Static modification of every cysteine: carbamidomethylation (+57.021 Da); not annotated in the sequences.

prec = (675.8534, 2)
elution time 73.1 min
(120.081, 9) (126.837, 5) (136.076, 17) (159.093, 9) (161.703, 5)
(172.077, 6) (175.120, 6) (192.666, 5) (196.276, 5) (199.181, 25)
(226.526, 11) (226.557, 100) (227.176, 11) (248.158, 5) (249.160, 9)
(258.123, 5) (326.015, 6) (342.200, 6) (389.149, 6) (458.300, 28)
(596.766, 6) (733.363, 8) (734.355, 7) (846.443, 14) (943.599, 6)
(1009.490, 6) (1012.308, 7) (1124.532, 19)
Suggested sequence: ILDYICDPLTK
Confidence: confident, 99%
Runners-up: none found
PTMs: only the fixed ones | Calculated mass: 1349.6901 Da | Mass error: +1.6 ppm | Bonds covered: 6 of 10 | Source protein: AP complex subunit beta (DAEQUDRAFT_731803, A0A165M031) | Order not fixed by the main ion series: C6-D7, P8-L9, T10-K11
Interpreted peaks: 458.30: y4, 199.18: a2, 1124.53: y9, 136.08: Y immonium, 846.44: y7, 227.18: b2, 733.36: y6, 342.20: b3, 1009.49: y8, 389.15: internal-ICD, 248.16: y2

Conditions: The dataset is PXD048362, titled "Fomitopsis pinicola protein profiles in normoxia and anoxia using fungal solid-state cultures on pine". The sample material stems from Fomitopsis pinicola. Digestion protease: trypsin. The mass spectrometer used for acquisition was Orbitrap Exploris 480.